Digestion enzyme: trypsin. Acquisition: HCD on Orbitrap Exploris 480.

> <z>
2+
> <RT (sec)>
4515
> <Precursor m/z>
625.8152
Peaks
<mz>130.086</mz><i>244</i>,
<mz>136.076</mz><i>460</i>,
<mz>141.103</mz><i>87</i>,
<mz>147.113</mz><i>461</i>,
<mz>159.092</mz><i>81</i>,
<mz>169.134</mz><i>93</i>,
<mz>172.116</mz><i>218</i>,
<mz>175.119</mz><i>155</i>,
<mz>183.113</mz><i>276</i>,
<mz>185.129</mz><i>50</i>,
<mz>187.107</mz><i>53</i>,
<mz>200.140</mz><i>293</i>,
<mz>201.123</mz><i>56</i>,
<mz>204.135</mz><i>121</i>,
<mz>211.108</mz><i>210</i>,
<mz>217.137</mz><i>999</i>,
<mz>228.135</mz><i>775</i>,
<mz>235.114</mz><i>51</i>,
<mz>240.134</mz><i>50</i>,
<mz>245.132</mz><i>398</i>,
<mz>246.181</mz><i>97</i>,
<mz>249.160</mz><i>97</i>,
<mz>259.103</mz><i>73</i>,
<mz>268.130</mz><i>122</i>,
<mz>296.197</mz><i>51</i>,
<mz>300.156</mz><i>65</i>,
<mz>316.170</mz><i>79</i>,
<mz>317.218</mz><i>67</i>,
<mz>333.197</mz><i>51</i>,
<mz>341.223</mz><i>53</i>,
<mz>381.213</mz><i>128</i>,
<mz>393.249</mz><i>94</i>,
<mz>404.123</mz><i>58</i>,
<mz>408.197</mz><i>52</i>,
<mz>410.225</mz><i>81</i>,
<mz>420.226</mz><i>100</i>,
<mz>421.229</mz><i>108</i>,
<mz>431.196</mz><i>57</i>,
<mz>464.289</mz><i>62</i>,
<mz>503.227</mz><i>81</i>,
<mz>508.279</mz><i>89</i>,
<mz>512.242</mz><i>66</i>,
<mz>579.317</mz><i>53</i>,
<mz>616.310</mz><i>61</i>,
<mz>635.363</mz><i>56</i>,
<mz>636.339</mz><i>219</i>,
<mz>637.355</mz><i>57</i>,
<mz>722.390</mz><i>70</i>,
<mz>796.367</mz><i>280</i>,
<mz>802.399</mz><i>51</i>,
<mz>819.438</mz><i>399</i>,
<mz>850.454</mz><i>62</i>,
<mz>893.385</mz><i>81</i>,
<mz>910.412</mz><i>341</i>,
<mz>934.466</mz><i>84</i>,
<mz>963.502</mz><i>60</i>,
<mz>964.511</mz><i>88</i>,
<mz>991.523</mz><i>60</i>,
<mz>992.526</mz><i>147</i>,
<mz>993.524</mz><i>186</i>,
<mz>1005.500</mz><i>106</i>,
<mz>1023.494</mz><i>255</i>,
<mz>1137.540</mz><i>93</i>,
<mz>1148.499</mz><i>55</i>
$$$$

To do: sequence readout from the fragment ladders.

Precursor m/z 625.8152 at 2+ works out to 1249.616 Da neutral mass.

The y ions, taken from the C-terminus, build up from water plus a proton (19.018):
y1 147.113: +128.095 = K
y2 246.181: +99.068 = V
y3 393.249: +147.068 = F
y4 508.279: +115.030 = D
y5 579.317: +71.038 = A
y6 636.339: +57.022 = G
y7 796.367: +160.028 = C(+57.02)
y8 910.412: +114.045 = N
y9 1023.494: +113.082 = L/I
y10 1137.540: +114.046 = N
Remainder from the last y ion to MH+: 113.08 = L/I

Reading from the N-terminal end, the b series starts at a proton (1.007):
b2 228.135: +227.128 = a gap consistent with A + R, or L/I + N, or Q + V
b3 341.223: +113.088 = L/I

Record: peptide LNLNC[Carbamidomethyl]GADFVK, matched; mass 1249.613 Da, calculated. The ladders do not distinguish L from I.

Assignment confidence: 99%
Explained peaks:
y1-NH3: 130.09
y1: 147.11
a2: 200.14
b2-NH3: 211.11
b2: 228.14
y2: 246.18
b3: 341.22
y3: 393.25
C[Carbamidomethyl]GAD internal: 404.12
y4: 508.28
y5: 579.32
y6: 636.34
y7: 796.37
y8-NH3: 893.39
y8: 910.41
y9: 1023.49
y10: 1137.54